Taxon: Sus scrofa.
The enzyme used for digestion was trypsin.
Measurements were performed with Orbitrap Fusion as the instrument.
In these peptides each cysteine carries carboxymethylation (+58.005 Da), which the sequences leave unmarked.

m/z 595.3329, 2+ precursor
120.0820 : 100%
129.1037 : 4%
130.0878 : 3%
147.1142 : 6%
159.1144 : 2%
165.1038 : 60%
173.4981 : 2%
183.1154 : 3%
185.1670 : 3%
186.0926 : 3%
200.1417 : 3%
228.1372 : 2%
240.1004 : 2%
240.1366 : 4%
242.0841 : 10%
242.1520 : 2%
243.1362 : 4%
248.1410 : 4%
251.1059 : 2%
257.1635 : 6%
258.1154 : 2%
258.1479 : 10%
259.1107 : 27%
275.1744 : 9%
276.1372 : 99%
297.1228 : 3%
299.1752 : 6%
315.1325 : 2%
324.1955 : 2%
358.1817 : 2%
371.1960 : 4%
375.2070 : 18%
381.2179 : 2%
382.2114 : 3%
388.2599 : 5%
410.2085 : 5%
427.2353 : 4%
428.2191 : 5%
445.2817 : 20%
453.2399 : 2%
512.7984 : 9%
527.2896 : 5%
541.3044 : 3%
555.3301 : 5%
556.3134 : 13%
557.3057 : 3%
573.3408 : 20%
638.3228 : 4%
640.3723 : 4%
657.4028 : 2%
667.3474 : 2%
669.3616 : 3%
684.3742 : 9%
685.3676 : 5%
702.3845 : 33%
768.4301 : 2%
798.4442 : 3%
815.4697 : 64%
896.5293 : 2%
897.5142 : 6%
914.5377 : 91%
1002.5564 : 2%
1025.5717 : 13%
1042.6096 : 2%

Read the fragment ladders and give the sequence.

The 2+ precursor ion, m/z 595.3329, has neutral mass 1188.651 Da.

y series, C-terminal residue first, counted from water plus a proton (19.018):
y1 147.1142: +128.0964 = K
y2 275.1744: +128.0602 = Q
y3 388.2599: +113.0855 = L/I
y4 445.2817: +57.0218 = G
y5 573.3408: +128.0591 = Q
y6 702.3845: +129.0437 = E
y7 815.4697: +113.0852 = L/I
y8 914.5377: +99.0680 = V
y9 1042.6096: +128.0719 = Q
Step from the last y ion to MH+: 147.05 = F

b series from the N-terminal end, starting value H+ (1.007):
b2 276.1372: +275.1299 = a gap, perhaps F + Q, or K + M(+15.99)
b3 375.2070: +99.0698 = V

The peptide FQVLEQGLQK is the match, with a theoretical mass of 1188.650 Da. The ladders do not distinguish L from I.

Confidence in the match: 0.99
Annotated peaks: 120.08: immonium F | 276.14: b2+ | 914.54: y8+ | 815.47: y7+ | 702.38: y6+ | 259.11: b2-NH3+ | 445.28: y4+ | 573.34: y5+ | 375.21: b3+ | 1025.57: y9-NH3+ | 556.31: y5-NH3+ | 258.15: y2-NH3+ | 275.17: y2+ | 512.80: y9-H2O++ | 684.37: y6-H2O+ | 257.16: y2-H2O+ | 299.18: internal QGL | 897.51: y8-NH3+ | 147.11: y1+ | 388.26: y3+ | 428.22: internal LEQG | 371.20: internal LEQ | 248.14: a2+ | 243.14: internal LE | 427.24: internal QGLQ | 129.10: y1-H2O+ | 200.14: internal QV-CO | 798.44: y7-NH3+ | 297.12: internal EQG-H2O | 130.09: y1-NH3+ | 315.13: internal EQG | 896.53: y8-H2O+ | 242.15: internal LQ | 358.18: b3-NH3+ | 228.14: internal QV | 1042.61: y9+